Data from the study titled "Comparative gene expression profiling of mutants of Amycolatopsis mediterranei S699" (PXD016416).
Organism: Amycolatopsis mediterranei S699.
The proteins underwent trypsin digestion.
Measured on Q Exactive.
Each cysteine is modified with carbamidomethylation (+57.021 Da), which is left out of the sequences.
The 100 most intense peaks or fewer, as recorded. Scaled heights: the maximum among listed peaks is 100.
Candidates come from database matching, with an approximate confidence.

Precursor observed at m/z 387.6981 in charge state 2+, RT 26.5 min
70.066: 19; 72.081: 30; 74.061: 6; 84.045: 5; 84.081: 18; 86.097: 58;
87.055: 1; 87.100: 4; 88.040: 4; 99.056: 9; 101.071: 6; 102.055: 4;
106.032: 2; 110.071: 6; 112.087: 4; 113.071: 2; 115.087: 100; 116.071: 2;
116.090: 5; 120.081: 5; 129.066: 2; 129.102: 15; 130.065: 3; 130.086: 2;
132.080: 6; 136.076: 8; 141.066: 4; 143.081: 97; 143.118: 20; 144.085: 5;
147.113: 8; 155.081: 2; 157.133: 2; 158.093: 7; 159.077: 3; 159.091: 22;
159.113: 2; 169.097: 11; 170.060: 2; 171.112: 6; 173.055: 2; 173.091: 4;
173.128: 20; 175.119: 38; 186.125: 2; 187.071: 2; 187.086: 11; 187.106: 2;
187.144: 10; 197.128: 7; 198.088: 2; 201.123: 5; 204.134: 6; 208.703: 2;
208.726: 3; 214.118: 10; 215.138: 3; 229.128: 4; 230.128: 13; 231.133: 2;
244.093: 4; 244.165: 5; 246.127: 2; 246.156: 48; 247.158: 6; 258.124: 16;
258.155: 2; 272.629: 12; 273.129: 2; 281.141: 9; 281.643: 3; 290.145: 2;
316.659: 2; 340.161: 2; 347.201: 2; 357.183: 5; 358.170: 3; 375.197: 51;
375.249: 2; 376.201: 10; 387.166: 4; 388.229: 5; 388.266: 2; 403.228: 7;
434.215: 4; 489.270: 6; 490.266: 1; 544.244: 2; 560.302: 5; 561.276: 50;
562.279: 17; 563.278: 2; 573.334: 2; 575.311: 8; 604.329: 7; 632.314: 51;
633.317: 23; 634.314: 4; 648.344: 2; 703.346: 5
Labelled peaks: 175.119 y1 | 246.156 y2 | 375.197 y3 | 561.276 y4 | 281.141 y4++ | 632.314 y5 | 316.659 y5++ | 703.346 y6 | 143.081 b2 | 214.118 b3 | 158.093 y1-NH3 | 229.128 y2-NH3 | 357.183 y3-H2O | 358.170 y3-NH3 | 272.629 y4-NH3++ | 115.087 a2 | 186.125 a3 | 230.128 int. AW-CO | 258.124 int. AW | 387.166 int. AWE | 84.045 immonium E-H2O | 102.055 immonium E | 112.087 immonium R-NH3 | 159.091 immonium W | 116.090 a2 isotope | 144.085 b2 isotope | 231.133 int. AW-CO isotope | 247.158 y2 isotope | 273.129 y4-NH3++ isotope | 281.643 y4++ isotope | 376.201 y3 isotope | 562.279 y4 isotope | 563.278 y4 2nd isotope | 633.317 y5 isotope
Call: AAAWEAR (confidence 99%)
Modifications: none
Calculated monoisotopic mass: 773.3820 Da
Mass error: -0.5 ppm
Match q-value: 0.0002
Protein match: Coenzyme F420-dependent N5,N10-methenyltetrahydromethanopterin reductase (RAM_30115, A0A9R0P1C6)
Position in protein: 76-82
Observed mass: 773.382 Da